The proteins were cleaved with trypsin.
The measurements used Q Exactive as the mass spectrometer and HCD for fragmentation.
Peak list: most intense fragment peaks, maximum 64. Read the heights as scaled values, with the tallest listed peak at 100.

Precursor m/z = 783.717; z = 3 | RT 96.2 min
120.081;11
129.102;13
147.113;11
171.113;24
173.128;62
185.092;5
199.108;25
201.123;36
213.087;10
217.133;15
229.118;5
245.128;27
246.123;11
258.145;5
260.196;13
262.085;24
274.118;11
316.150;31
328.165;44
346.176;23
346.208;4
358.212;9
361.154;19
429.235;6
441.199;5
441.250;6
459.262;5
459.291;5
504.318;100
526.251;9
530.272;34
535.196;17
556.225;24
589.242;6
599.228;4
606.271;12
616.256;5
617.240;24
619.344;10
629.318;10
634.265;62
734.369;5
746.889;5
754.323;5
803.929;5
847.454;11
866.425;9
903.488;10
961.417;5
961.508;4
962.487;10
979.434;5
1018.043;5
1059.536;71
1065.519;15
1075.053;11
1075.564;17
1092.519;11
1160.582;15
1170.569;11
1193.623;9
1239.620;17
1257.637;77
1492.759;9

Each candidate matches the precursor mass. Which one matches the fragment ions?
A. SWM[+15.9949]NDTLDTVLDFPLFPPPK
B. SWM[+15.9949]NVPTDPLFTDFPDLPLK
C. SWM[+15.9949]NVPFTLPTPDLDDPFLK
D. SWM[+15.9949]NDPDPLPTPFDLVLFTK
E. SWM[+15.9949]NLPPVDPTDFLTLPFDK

Answer C: SWM[+15.9949]NVPFTLPTPDLDDPFLK.

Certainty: 0.99
Annotation:
* 120.081 = imm. F
* 129.102 = y1-18
* 147.113 = y1
* 171.113 = internal PT-28
* 185.092 = internal PD-28
* 199.108 = internal PT
* 213.087 = internal PD
* 217.133 = internal PF-28
* 229.118 = internal DL
* 245.128 = internal PF
* 246.123 = a2
* 260.196 = y2
* 262.085 = internal M[+15.9949]N
* 274.118 = b2
* 328.165 = internal PFT-18
* 346.176 = internal PFT
* 358.212 = internal PFL
* 361.154 = internal M[+15.9949]NV
* 441.199 = internal PDLD
* 459.262 = internal PFTL
* 504.318 = y4
* 530.272 = y9^2
* 535.196 = b4
* 556.225 = internal PDLDD
* 606.271 = a5
* 616.256 = b5-18
* 617.240 = b5-17
* 619.344 = y5
* 629.318 = y11^2
* 634.265 = b5
* 734.369 = y6
* 847.454 = y7
* 961.417 = b8-18
* 962.487 = y8
* 979.434 = b8
* 1059.536 = y9
* 1092.519 = b9
* 1160.582 = y10
* 1239.620 = y11-18
* 1257.637 = y11
Apparently also in the isolation window: SLDLDSIIAEVKAQYEDIAQK [z=3] - b2 201.123, b3 316.150, y3 346.208, b4 429.235, y4 459.291, y7 866.425, y9 1065.519, y10 1193.623, y13 1492.759